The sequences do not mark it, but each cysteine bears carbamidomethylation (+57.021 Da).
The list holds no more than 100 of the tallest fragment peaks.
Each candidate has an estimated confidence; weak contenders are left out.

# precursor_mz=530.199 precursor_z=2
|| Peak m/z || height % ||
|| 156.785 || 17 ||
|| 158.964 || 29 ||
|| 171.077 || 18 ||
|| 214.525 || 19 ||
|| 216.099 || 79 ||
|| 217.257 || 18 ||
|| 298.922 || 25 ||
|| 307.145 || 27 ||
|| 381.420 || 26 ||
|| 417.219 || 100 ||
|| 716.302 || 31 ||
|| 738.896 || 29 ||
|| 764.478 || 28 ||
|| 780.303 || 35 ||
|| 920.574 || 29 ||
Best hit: TNAGM[Oxidation]M[Oxidation]DCK
Reliability: probable, 90%
Modified residues: oxidation on M5 and oxidation on M6
Cleavages seen: 2 of 8
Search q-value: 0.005
Organism: Bdellovibrio bacteriovorus
Stretches of unproven order: T1-N2, A3-D7, C8-K9
Annotation: 307.145 -> y2+; 216.099 -> b2+; 780.303 -> y7-CH4SO+

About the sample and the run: Sample conditions: organism: Bdellovibrio bacteriovorus; material: cells; extract: whole cell extract; method: Q Exactive, HCD, 120 min gradient. Proteins were digested with trypsin. Ions fragmented via HCD.